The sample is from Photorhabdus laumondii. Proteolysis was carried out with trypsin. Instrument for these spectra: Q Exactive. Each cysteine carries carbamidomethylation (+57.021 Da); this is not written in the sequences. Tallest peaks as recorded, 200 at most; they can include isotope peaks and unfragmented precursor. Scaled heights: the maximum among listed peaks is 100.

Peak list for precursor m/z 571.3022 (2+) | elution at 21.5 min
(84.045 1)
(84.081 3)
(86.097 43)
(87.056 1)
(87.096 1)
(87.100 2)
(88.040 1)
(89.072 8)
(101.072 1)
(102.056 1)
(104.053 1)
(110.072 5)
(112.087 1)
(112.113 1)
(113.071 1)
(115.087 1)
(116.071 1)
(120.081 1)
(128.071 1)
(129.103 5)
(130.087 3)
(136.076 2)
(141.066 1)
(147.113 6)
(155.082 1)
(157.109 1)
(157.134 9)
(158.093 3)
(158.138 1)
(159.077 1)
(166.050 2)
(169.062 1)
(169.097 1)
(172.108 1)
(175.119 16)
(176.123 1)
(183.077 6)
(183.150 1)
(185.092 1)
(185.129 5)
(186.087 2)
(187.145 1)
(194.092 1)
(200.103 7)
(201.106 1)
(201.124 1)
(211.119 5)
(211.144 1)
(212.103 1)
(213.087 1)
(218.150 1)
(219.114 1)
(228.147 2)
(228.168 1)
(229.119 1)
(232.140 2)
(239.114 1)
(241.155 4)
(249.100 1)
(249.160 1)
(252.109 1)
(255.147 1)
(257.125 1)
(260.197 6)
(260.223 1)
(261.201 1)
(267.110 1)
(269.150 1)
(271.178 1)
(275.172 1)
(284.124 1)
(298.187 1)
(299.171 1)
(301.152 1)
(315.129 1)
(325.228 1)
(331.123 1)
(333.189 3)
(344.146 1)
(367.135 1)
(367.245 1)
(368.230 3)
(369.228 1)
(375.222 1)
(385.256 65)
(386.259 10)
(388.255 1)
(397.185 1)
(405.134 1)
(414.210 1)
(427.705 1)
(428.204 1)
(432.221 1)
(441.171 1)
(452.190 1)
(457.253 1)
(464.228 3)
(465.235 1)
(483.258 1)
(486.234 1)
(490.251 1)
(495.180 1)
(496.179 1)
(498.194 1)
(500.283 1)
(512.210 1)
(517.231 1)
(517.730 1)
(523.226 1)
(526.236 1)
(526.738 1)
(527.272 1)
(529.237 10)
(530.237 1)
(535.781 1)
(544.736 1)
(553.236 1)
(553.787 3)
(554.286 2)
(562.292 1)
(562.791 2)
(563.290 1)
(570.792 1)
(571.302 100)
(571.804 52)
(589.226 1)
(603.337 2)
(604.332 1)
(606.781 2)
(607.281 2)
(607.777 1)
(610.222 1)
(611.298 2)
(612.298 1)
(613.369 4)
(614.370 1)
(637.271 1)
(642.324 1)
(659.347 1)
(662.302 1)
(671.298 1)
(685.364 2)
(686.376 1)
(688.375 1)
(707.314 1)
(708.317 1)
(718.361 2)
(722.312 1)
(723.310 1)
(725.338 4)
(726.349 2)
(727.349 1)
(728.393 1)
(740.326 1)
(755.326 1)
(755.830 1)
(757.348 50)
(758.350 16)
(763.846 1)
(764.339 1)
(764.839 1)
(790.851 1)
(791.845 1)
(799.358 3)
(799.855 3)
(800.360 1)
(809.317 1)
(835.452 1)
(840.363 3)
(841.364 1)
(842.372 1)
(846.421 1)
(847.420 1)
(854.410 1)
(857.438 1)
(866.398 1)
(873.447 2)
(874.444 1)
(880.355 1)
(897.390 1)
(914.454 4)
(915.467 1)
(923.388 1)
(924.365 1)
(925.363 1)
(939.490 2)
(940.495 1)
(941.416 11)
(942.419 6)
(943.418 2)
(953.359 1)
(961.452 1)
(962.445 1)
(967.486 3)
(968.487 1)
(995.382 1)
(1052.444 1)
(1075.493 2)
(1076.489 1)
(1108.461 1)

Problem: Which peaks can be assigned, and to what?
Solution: 175.119 y1, 385.256 y3, 500.283 y4, 613.369 y5, 728.393 y6, 857.438 y7, 914.454 y8, 535.781 y9^2, 228.147 b2, 414.210 b4, 529.237 b5, 642.324 b6, 757.348 b7, 427.705 b8^2, 967.486 b9, 157.109 y1-H2O, 158.093 y1-NH3, 271.178 y2-NH3, 367.245 y3-H2O, 368.230 y3-NH3, 483.258 y4-NH3, 527.272 y9-NH3^2, 211.119 b2-NH3, 397.185 b4-NH3, 512.210 b5-NH3, 740.326 b7-NH3, 939.490 a9, 562.292 parent-H2O^2, 562.791 parent-NH3^2, 571.302 parent^2, 183.150 int(PL-CO), 185.092 int(DP-CO), 201.124 int(DI-CO), 211.144 int(PL), 213.087 int(DP), 229.119 int(DI), 344.146 int(DID), 84.045 imm E-H2O, 86.097 imm L/I, 88.040 imm D, 102.056 imm E, 112.087 imm R-NH3, 87.100 imm L/I iso1, 176.123 y1 iso1, 369.228 y3-NH3 iso1, 386.259 y3 iso1, 428.204 b8^2 iso1, 530.237 b5 iso1, 563.290 parent-NH3^2 iso1, 571.804 parent^2 iso1, 614.370 y5 iso1, 758.350 b7 iso1, 915.467 y8 iso1, 940.495 a9 iso1, 968.487 b9 iso1

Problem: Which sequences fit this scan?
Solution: ARGEDIDPLR, probability 0.99

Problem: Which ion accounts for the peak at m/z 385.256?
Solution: Peak m/z 385.256 -> y3: the last 3 residues (PLR), charge 1+.

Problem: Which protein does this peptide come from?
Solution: Serine--tRNA ligase (serS, Q7N6E7), residues 63 to 72.